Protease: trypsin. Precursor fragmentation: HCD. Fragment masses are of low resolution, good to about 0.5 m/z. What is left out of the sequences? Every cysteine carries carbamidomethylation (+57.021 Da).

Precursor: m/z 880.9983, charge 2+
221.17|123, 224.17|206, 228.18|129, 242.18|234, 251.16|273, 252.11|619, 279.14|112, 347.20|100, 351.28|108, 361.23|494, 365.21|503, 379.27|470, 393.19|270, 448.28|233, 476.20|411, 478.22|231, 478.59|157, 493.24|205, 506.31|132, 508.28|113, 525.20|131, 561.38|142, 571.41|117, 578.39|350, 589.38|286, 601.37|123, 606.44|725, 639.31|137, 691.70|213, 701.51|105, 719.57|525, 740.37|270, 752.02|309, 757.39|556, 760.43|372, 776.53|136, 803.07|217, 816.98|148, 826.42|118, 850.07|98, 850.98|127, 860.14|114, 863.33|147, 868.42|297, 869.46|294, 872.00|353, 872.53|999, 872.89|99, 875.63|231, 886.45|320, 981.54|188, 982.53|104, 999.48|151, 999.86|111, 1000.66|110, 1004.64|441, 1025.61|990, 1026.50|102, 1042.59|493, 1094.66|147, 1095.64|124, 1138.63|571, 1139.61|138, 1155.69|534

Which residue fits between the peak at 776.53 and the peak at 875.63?
Gap: 99.10 | Match: valine (V) | Residue mass: 99.07

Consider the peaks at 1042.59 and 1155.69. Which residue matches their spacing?
Gap 113.10: leucine or isoleucine (L/I), residue mass 113.08.

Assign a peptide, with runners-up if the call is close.
KLHNILGVETGGPGGRR
Confidence: very strong, 99%

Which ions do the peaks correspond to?
| m/z | ion |
|---|---|
| 606.44 | b5 |
| 757.39 | y8 |
| 1155.69 | y12 |
| 719.57 | b6 |
| 361.23 | b3-H2O |
| 1042.59 | y11 |
| 379.27 | b3 |
| 1004.64 | b9 |
| 760.43 | y15²⁺ |
| 872.00 | p-H2O²⁺ |
| 578.39 | y12²⁺ or a5 |
| 886.45 | y9 |
| 589.38 | b5-NH3 |
| 242.18 | b2 |
| 875.63 | b8 |
| 224.17 | b2-H2O |
| 493.24 | b4 |
| 816.98 | y16²⁺ |
| 776.53 | b7 |
| 351.28 | a3 |
| 701.51 | b6-H2O |

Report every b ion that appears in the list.
b2, b3, b4, b5, b6, b7, b8 and b9.

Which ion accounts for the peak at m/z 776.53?
That peak, m/z 776.53, is b7: the first 7 residues (KLHNILG), charge 1+.

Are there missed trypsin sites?
It contains 2, located after K1 and R16.

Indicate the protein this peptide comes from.
Dual specificity tyrosine-phosphorylation-regulated kinase 1A (DYRK1A, Q13627), residues 422 to 438.